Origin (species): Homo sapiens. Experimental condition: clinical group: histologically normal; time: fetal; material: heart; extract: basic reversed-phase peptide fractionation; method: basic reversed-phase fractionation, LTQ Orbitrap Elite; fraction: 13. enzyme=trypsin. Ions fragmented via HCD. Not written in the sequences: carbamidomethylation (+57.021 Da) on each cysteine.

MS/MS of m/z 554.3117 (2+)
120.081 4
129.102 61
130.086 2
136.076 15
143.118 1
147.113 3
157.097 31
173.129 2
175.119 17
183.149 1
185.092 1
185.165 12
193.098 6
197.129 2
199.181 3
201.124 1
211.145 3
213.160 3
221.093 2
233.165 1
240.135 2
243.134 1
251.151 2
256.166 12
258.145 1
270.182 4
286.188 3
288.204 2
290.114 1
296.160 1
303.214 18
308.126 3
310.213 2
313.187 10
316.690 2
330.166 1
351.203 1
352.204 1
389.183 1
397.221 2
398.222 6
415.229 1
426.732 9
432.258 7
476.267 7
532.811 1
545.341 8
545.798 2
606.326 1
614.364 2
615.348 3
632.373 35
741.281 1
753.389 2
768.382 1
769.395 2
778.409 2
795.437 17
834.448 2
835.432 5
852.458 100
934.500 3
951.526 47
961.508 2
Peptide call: [Carbamyl]-IVGYSIEKR
Est. probability: 99%
Chemical formula: C49H82N14O15 | Share of listed intensity explained: 87% | Bonds covered: 8 of 8 | From protein: Titin (TTN, Q8WZ42) | Position in protein: 28813-28821 | Organism: Homo sapiens | Measured neutral mass: 1106.609 Da
Labelled peaks: [(175.119, "y1"), (303.214, "y2"), (432.258, "y3"), (545.341, "y4"), (632.373, "y5"), (316.690, "y5²⁺"), (795.437, "y6"), (398.222, "y6²⁺"), (852.458, "y7"), (426.732, "y7²⁺"), (951.526, "y8"), (476.267, "y8²⁺"), (157.097, "b1"), (256.166, "b2"), (313.187, "b3"), (286.188, "y2-NH3"), (415.229, "y3-NH3"), (614.364, "y5-H2O"), (615.348, "y5-NH3"), (778.409, "y6-NH3"), (834.448, "y7-H2O"), (835.432, "y7-NH3"), (934.500, "y8-NH3"), (129.102, "a1"), (545.798, "parent-NH3²⁺"), (173.129, "int SI-CO"), (193.098, "int GY-CO"), (201.124, "int SI"), (221.093, "int GY"), (240.135, "int EK-H2O"), (243.134, "int IE"), (258.145, "int EK"), (290.114, "int GYS-H2O"), (308.126, "int GYS"), (330.166, "int SIE"), (136.076, "Imm-Y")]